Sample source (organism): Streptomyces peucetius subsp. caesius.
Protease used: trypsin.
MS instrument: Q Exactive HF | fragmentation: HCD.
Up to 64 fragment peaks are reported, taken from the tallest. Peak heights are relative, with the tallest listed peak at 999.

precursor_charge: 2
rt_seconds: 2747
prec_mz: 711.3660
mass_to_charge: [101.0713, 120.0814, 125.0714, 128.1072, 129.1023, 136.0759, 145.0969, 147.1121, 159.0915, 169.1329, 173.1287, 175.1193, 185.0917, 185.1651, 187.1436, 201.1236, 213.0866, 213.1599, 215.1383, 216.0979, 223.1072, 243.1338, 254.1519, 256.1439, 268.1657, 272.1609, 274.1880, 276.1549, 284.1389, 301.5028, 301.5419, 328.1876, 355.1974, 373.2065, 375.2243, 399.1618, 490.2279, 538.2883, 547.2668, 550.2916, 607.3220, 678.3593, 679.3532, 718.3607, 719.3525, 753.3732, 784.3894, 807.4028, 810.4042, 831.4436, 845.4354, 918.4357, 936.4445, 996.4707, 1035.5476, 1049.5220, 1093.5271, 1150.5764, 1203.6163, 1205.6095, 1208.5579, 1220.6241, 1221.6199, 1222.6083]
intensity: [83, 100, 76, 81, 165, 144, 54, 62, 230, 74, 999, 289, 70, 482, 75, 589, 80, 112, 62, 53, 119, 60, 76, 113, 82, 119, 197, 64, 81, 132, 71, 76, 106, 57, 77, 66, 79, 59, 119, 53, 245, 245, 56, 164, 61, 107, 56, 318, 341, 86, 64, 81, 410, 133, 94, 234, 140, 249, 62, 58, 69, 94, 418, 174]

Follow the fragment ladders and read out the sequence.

From precursor m/z 711.3660 and charge 2+, the neutral mass comes to 1420.717 Da.

y series, read from the C-terminus, beginning at water plus a proton (19.018):
y1 175.1193: +156.1015 = R
y2 274.1880: +99.0687 = V
y? 607.3220: +333.1340 = a gap that may be F + W, or M(+15.99) + W (this step gives no order)
y? 678.3593: +71.0373 = A
y? 807.4028: +129.0435 = E
y? 936.4445: +129.0417 = E
y? 1049.5220: +113.0775 = L/I
y? 1150.5764: +101.0544 = T
y? 1221.6199: +71.0435 = A
Step from the last y ion to MH+: 200.10 = a gap that may be L/I + S, or T + V (this step gives no order)

b series read N-terminus first; origin at a proton (1.007):
b2 201.1236: +200.1163 = a gap that may be L/I + S, or T + V (this step gives no order)
b3 272.1609: +71.0373 = A
b4 373.2065: +101.0456 = T

These singly charged ions give only part of the sequence: [200.1163 Da]ATLEEA[333.1340 Da]VR. L = Leu or Ile.

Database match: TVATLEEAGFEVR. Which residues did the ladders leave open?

Gap 200.1163 -> TV (200.116)
Gap 333.1340 -> GFE (333.132)
The peptide's calculated mass is 1420.720 Da.

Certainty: 99%
Peak labels:
173.1287 a2
201.1236 b2
1221.6199 y11
936.4445 y8
807.4028 y7
175.1193 y1
1150.5764 y10
607.3220 y5
678.3593 y6
1049.5220 y9
274.1880 y2
272.1609 b3
355.1974 b4-H2O
120.0814 imm. F
918.4357 y8-H2O
254.1519 b3-H2O
187.1436 internal-TL-CO
215.1383 internal-TL
243.1338 internal-LE
373.2065 b4